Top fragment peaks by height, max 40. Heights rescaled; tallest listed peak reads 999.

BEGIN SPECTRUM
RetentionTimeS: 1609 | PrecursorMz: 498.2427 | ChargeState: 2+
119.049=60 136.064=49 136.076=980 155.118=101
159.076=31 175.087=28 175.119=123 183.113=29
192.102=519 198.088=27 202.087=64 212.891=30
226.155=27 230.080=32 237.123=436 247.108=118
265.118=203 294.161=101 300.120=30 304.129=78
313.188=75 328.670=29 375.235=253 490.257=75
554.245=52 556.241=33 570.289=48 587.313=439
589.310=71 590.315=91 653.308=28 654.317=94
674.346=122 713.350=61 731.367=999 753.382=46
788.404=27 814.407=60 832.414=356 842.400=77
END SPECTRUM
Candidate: YTGSPDSLR 99%
Mods: none; Molecular formula: C42H66N12O16; Monoisotopic mass: 994.4720 Da; Cleavages seen: 7 of 8; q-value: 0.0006
Explained peaks:
immonium Y	136.076
int TG	159.076
y1	175.119
a2	237.123
b2-H2O	247.108
b2	265.118
y5 2+	294.161
int SPD	300.120
b3-H2O	304.129
y6-H2O 2+	328.670
y3	375.235
y4	490.257
y5-NH3	570.289
y5	587.313
y6	674.346
y7-H2O	713.350
y7	731.367
y8-H2O	814.407
y8	832.414

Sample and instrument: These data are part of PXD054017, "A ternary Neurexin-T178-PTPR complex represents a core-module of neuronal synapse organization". The study's record names Mus musculus and Rattus norvegicus. The sample: genotype: T178B knockdown (shRNA); treatment: affinity purification with anti-PTPRS; method: Q Exactive HF-X, HCD top25. The protein sample was treated with trypsin for digestion.